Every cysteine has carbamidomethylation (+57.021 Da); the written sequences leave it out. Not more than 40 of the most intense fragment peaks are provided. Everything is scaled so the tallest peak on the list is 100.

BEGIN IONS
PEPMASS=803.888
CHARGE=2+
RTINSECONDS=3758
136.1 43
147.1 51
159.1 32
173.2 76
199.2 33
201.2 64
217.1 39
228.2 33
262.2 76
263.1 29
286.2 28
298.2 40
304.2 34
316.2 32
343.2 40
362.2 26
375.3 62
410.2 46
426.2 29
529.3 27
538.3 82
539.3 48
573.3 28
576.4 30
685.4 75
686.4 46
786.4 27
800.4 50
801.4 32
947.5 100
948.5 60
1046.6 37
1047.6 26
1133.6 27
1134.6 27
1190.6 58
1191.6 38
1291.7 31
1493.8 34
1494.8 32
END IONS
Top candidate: ISDTGSVFDFYIDK
Certainty: 99%
Elemental formula: C74H107N15O25 | Calculated monoisotopic mass: 1605.7563 Da | Intensity explained: 65% | Source protein: Dynein heavy chain, putative (Tb11.02.0760, Q386I6) | Protein's organism: Trypanosoma brucei | Order not shown by the fragments: none
Peak labels: 136.1: Imm-Y, 147.1: y1, 173.2: a2, 201.2: b2, 262.2: y2, 298.2: b3-H2O, 316.2: b3, 375.3: y3, 538.3: y4, 685.4: y5, 800.4: y6, 801.4: y6 isotope, 947.5: y7, 948.5: y7 isotope, 1046.6: y8, 1047.6: y8 isotope, 1133.6: y9, 1190.6: y10, 1191.6: y10 isotope, 1291.7: y11, 1493.8: y13, 1494.8: y13 isotope

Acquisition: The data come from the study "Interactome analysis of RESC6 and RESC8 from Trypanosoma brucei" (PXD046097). The sample analysed here came from Trypanosoma brucei. Proteins were cut into peptides with trypsin. The fragmentation method was HCD, and the measurements were made on Orbitrap Fusion Lumos. Low-resolution MS/MS; allow 0.5 m/z on fragment masses.